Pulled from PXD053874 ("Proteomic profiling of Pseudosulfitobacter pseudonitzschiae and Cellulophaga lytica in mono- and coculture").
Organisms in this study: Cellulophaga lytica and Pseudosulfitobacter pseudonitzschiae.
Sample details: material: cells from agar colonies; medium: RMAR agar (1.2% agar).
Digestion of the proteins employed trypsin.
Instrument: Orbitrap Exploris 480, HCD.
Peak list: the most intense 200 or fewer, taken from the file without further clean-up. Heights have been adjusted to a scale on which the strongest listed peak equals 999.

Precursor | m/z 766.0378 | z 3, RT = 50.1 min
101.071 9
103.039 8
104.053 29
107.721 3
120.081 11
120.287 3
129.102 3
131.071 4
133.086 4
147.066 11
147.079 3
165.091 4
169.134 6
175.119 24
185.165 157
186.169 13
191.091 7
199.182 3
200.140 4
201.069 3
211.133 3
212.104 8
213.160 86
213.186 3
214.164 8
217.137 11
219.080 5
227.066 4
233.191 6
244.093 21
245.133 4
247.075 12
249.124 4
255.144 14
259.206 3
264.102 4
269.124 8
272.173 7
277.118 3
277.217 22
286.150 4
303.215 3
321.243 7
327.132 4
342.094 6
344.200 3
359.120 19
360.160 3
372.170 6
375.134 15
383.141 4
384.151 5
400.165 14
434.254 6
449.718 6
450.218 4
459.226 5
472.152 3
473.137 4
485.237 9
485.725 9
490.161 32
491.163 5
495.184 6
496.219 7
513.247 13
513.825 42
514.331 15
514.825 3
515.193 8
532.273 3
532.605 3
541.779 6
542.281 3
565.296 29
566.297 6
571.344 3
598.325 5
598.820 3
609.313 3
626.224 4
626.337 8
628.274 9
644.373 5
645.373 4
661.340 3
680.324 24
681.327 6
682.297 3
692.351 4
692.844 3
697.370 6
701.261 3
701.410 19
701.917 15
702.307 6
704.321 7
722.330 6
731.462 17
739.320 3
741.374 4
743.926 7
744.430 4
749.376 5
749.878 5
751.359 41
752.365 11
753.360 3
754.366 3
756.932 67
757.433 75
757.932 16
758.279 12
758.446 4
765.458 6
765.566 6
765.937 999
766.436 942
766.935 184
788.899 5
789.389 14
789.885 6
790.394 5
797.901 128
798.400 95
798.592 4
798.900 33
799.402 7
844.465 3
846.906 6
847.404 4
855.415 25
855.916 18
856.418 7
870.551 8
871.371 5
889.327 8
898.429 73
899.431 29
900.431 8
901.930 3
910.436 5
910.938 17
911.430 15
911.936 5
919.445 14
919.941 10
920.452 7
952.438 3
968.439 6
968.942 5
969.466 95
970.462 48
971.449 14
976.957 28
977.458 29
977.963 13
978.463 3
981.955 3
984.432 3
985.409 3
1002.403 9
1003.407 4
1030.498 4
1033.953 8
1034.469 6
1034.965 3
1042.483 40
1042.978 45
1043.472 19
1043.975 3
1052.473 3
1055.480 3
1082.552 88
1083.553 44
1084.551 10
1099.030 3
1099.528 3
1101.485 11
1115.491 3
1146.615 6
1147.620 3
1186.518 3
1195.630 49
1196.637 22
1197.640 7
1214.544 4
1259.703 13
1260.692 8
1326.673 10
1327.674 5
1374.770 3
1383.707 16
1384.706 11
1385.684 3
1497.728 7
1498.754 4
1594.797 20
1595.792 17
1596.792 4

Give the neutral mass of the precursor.
2295.092 Da, i.e. (m/z − 1.00728) × 3.

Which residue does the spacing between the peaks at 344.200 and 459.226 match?
The difference is 115.026, which corresponds to aspartate (D), residue mass 115.027.

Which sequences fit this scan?
VIMDQDPNGMILAFADMMKR - 99%

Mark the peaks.
y1 (175.119), y2 (303.215), y3 (434.254), y4 (565.296), y5 (680.324), y6 (751.359), y7 (898.429), y7++ (449.718), y8 (969.466), y8++ (485.237), y9 (1082.552), y9++ (541.779), y10 (1195.630), y10++ (598.325), y11 (1326.673), y12 (1383.707), y12++ (692.351), y13 (1497.728), y13++ (749.376), y14 (1594.797), y14++ (797.901), y15++ (855.415), y16++ (919.445), y17++ (976.957), y18++ (1042.483), y19++ (1099.030), b2 (213.160), b3 (344.200), b4 (459.226), b6 (702.307), b11 (1214.544), y14-H2O++ (788.899), y14-NH3++ (789.389), y15-NH3++ (846.906), y16-H2O++ (910.436), y16-NH3++ (910.938), y17-NH3++ (968.439), y18-NH3++ (1033.953), a2 (185.165), PN internal (212.104), IM-CO internal (217.137), MD-CO internal (219.080), DQ internal (244.093), IM internal (245.133), MD internal (247.075), PNG internal (269.124), DPN internal (327.132), DQD internal (359.120), IMD internal (360.160), MDQ internal (375.134), DPNG internal (384.151), PNGM internal (400.165), MDQD internal (490.161), PNGMI internal (513.247), PNGMIL internal (626.337), imm. Q (101.071), imm. M (104.053), imm. F (120.081), a2 iso1 (186.169), b2 iso1 (214.164), y7++ iso1 (450.218), MDQD internal iso1 (491.163), y9++ iso1 (542.281), y4 iso1 (566.297), y5 iso1 (681.327), y13++ iso1 (749.878), y6 iso1 (752.365), y14-NH3++ iso1 (789.885), y14-NH3++ iso2 (790.394), y14++ iso1 (798.400), y14++ iso2 (798.900), y14++ iso3 (799.402), y15-NH3++ iso1 (847.404), y15++ iso1 (855.916), y15++ iso2 (856.418), y7 iso1 (899.431), y7 iso2 (900.431), y16++ iso1 (919.941), y17-NH3++ iso1 (968.942), y8 iso1 (970.462), y17++ iso1 (977.458), y17++ iso2 (977.963), y17++ iso3 (978.463), y18++ iso1 (1042.978), y18++ iso2 (1043.472), y18++ iso3 (1043.975), y9 iso1 (1083.553), y9 iso2 (1084.551), y19++ iso1 (1099.528), y10 iso1 (1196.637), y10 iso2 (1197.640), y11 iso1 (1327.674), y12 iso1 (1384.706), y14 iso1 (1595.792), y14 iso2 (1596.792)

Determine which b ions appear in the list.
b2, b3, b4, b6 and b11.